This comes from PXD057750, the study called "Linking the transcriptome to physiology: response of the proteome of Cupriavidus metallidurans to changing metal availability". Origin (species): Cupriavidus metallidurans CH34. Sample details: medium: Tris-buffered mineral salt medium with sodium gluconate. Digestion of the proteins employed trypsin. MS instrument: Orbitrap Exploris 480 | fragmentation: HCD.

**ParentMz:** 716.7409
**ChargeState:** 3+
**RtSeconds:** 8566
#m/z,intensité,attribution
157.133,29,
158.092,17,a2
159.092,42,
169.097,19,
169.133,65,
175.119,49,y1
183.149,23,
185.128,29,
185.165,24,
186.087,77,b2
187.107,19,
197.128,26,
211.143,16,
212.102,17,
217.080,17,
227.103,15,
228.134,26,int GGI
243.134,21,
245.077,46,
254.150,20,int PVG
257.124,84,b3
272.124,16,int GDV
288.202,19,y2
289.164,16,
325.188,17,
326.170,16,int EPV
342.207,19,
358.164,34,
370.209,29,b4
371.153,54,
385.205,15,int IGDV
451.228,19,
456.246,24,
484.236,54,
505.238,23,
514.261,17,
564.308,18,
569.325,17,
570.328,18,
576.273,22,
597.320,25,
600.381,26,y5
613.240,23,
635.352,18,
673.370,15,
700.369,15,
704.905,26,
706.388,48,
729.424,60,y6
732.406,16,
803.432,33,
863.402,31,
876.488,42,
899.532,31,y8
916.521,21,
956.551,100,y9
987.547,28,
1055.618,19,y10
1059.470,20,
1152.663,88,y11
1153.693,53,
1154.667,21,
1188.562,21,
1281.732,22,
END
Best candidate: ANAIIGDVIEPVGGIEQLAIR
Confidence in the match: 99%
Modified residues: none | Chemical formula: C95H162N26O30 | Monoisotopic mass: 2147.1950 Da | Mass error: +2.7 ppm | Share of listed intensity explained: 36% | Protein: Molybdopterin molybdenumtransferase (moeA, Q1LKK6) | Protein positions: 24-44 | Measured neutral mass: 2147.201 Da | Order taken from the database: A1-N2, I5-E10, G14-I15, Q17-A19
Apparently also in the isolation window: DELMVFINPEVTWASENR (3+), giving b2 245.077; y2 289.164; y4 505.238; y5 576.273; y7 863.402; b10 1188.562